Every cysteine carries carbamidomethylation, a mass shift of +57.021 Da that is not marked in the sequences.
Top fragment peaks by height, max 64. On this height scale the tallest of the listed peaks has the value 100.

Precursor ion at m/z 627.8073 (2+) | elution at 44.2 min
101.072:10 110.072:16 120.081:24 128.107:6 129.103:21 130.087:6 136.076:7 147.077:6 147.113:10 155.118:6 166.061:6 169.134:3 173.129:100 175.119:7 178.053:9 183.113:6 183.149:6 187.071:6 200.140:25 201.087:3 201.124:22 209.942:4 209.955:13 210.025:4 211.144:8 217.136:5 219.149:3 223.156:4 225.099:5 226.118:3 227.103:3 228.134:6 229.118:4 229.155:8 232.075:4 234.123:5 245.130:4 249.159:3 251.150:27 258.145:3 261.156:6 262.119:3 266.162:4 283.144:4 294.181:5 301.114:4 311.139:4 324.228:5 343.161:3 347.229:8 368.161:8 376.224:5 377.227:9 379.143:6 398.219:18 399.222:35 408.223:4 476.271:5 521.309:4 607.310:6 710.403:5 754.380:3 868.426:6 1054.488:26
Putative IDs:
1) TVGENFMESLK, probability 99%
Mods: none; Formula: C54H87N13O19S; Calculated monoisotopic mass: 1253.5962 Da; Precursor error: +3.1 ppm; Bond coverage: 8 of 10; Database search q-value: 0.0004; Residues the ladder does not order: T1-V2, S9-L10
Interpreted peaks:
120.081	imm. F
129.103	y1-H2O
130.087	y1-NH3
147.113	y1
173.129	a2
183.113	b2-H2O
201.124	b2
258.145	b3
301.114	int. GEN
347.229	y3
476.271	y4
607.310	y5
754.380	y6
868.426	y7
1054.488	y9

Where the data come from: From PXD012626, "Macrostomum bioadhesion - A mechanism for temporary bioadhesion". The biological material was derived from Macrostomum lignano. Experimental condition: strain: DV1; material: tail tissue; extract: deglycosylated. Cleaved with trypsin. Instrument used: Q Exactive. Fragmentation used: HCD.